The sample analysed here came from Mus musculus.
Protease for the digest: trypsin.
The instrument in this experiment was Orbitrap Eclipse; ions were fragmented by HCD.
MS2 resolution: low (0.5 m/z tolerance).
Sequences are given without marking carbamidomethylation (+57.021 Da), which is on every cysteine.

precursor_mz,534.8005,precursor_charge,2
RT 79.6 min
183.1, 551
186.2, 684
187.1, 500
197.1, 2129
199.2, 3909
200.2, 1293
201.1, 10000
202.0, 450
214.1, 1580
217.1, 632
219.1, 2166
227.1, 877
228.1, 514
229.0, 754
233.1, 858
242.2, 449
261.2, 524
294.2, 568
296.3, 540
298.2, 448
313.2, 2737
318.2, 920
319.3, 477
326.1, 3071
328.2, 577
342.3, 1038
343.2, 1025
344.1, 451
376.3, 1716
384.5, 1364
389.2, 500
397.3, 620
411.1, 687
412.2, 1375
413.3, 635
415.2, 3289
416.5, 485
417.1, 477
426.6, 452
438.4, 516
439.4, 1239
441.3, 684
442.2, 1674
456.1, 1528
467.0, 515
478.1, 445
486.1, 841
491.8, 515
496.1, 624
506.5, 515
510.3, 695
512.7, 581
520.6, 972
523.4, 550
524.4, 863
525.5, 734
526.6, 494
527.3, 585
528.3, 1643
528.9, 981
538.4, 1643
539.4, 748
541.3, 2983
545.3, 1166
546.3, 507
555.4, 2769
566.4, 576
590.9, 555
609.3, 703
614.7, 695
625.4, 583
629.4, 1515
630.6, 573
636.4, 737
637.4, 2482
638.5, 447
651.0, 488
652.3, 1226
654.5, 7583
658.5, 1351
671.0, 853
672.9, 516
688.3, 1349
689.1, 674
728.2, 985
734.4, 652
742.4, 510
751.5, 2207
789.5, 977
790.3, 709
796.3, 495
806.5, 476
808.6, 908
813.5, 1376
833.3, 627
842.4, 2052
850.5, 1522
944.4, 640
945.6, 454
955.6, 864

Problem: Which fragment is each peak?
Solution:
| m/z | ion |
|---|---|
| 219.1 | y2 |
| 318.2 | y3 |
| 415.2 | y4 |
| 528.3 | y5 |
| 199.2 | b2 |
| 313.2 | b3 |
| 412.2 | b4 |
| 541.3 | b5 |
| 654.5 | b6 |
| 751.5 | b7 |
| 850.5 | b8 |
| 201.1 | y2-H2O |
| 397.3 | y4-H2O |
| 510.3 | y5-H2O |
| 296.3 | b3-NH3 |
| 523.4 | b5-H2O |
| 524.4 | b5-NH3 |
| 636.4 | b6-H2O |
| 637.4 | b6-NH3 |
| 734.4 | b7-NH3 |
| 638.5 | b6-NH3 M+1 |

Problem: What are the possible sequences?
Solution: {"VVNVELPVEA": "99%"}

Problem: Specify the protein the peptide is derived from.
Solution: Heat shock protein 105 kDa (Hsph1, Q61699), residues 592 to 601.

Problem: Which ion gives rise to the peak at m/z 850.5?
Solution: mz=850.5; ion=b8; description=the first 8 residues (VVNVELPV), charge 1+

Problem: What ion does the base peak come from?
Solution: Peak m/z 201.1 -> y2-H2O: the last 2 residues (EA), charge 1+ after loss of water.